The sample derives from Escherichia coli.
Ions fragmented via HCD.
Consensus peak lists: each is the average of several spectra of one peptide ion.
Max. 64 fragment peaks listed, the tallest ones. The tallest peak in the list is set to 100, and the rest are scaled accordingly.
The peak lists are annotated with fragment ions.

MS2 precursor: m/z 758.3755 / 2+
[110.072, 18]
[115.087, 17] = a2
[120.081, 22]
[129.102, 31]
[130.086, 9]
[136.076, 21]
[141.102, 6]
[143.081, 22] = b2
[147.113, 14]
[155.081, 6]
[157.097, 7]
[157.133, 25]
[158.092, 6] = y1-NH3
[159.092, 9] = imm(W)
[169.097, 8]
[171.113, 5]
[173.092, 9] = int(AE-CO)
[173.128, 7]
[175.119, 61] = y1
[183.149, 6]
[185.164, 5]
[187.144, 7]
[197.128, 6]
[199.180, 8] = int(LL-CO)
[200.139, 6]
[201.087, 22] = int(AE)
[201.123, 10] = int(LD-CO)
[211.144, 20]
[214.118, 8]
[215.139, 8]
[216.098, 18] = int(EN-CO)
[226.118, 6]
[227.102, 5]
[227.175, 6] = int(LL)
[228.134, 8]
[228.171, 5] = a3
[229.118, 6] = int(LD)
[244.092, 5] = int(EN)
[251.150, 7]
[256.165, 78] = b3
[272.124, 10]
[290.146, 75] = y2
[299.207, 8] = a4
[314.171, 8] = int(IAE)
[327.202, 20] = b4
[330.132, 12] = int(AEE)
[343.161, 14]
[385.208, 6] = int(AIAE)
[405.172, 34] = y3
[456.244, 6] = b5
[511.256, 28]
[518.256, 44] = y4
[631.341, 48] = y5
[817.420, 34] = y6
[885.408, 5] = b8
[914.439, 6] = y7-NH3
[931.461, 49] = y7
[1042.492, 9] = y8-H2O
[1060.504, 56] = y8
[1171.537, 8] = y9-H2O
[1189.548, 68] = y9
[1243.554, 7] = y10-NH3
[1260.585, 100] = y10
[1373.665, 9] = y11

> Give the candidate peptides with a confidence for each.
AAIAEENWLLDDR, probability 0.99

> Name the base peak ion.
The signal at m/z 1260.585 corresponds to y10, namely the last 10 residues (AEENWLLDDR), charge 1+.